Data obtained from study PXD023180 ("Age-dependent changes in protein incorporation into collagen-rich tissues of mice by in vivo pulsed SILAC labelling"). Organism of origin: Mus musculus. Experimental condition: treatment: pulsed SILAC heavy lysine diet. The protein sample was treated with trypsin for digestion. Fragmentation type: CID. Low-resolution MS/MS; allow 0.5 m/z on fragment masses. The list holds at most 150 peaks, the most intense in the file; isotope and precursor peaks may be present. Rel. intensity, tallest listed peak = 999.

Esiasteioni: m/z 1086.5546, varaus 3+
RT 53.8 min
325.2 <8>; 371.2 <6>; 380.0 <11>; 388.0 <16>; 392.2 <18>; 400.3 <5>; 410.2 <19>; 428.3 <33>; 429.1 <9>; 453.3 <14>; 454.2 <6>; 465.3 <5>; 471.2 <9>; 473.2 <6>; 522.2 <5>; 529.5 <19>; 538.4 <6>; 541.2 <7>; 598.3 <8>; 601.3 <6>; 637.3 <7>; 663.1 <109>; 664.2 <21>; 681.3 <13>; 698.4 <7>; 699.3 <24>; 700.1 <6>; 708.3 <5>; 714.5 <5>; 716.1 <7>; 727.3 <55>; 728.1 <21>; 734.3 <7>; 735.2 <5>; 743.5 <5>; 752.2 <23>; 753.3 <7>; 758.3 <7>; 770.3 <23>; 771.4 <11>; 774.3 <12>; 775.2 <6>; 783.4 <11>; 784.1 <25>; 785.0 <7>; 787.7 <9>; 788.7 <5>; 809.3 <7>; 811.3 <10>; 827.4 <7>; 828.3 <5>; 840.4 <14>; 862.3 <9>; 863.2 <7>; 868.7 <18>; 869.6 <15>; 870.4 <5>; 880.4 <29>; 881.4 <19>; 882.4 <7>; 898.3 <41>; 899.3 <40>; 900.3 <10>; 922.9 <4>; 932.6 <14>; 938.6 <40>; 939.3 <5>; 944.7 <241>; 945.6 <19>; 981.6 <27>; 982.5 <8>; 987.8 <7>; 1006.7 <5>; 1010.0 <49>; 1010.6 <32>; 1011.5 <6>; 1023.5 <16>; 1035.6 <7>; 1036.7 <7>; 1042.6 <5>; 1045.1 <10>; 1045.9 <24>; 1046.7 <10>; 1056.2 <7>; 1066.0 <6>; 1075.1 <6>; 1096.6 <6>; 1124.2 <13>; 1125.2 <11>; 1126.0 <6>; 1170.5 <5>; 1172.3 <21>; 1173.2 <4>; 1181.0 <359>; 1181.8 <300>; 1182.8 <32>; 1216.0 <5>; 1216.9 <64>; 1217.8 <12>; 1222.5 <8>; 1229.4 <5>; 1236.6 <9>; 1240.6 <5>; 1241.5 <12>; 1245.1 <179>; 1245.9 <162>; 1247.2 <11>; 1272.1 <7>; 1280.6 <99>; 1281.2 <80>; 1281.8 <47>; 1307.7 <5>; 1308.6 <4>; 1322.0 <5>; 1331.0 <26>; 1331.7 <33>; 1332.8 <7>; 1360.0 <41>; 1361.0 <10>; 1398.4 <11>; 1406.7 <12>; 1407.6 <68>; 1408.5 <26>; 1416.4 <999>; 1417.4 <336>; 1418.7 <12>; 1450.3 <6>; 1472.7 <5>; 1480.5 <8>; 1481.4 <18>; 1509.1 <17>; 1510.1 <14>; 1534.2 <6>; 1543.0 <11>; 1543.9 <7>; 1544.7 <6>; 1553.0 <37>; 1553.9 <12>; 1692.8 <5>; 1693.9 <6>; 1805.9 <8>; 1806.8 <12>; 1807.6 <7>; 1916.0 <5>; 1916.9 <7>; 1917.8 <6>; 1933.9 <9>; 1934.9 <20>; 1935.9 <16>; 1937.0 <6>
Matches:
1. GPSGEP(ox)GTAGAP(ox)GTAGPQGLLGAPGILGLP(ox)GSRGER: 0.35
Measured neutral mass: 3256.642 Da
Annotated peaks:
  428.3 b5
  429.1 b5 M+1
  663.1 y13++
  699.3 b8
  700.1 b8 M+1
  727.3 y15++
  770.3 b9
  771.4 b9 M+1
  880.4 b11-H2O
  881.4 b11-H2O M+1
  898.3 b11
  944.7 y9
  945.6 y9 M+1
  1010.0 y21++
  1181.0 y25++
  1245.1 y27++
  1280.6 y28++
  1331.0 y29++